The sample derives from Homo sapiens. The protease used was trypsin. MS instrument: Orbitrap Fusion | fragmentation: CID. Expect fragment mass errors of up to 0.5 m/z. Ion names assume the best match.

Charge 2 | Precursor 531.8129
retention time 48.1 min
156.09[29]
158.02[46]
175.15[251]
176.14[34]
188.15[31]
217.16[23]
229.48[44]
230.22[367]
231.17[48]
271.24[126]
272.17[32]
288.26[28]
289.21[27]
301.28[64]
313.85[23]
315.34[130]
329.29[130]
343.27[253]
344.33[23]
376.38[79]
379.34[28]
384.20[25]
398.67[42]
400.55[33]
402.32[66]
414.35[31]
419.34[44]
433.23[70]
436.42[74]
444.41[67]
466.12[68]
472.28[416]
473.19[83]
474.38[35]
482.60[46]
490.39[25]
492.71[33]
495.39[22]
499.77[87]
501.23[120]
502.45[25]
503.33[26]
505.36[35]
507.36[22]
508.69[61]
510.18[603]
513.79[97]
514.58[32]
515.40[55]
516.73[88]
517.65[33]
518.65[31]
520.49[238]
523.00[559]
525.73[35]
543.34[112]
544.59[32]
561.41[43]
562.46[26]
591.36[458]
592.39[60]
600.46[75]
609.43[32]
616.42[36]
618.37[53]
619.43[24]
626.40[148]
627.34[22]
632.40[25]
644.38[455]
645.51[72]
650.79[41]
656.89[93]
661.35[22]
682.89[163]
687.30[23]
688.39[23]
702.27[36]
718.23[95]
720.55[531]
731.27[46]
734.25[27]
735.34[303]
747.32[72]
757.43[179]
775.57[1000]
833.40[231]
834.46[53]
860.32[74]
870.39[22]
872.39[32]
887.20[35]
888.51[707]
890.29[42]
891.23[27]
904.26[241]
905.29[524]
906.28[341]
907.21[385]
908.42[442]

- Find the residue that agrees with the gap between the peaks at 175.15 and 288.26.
  The peaks are 113.11 apart, matching leucine or isoleucine (L/I) with residue mass 113.08.

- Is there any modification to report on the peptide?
  Yes. On the peptide: a TMT 6/10/11-plex tag on the N-terminus.

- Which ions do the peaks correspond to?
  175.15: y1 +R
288.26: y2 +L
419.34: y3 +M
520.49: y4 +T
591.36: y5 +A
720.55: y6 +E
343.27: b1 +[TMT6plex]-L
472.28: b2 +E
543.34: b3 +A
644.38: b4 +T
775.57: b5 +M
888.51: b6 +L
271.24: y2-NH3
503.33: y4-NH3
626.40: b4-H2O
757.43: b5-H2O
315.34: a1
444.41: a2
515.40: a3
523.00: precursor-H2O^2+
473.19: b2 isotope
592.39: y5 isotope
627.34: b4-H2O isotope
645.51: b4 isotope

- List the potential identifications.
  [TMT6plex]-LEATMLR
Chance of being right: 0.99

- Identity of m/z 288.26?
  The annotation at m/z 288.26 is y2, which stands for the last 2 residues (LR), charge 1+.

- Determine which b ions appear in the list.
  b1, b2, b3, b4, b5 and b6.

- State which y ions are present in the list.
  y1, y2, y3, y4, y5 and y6.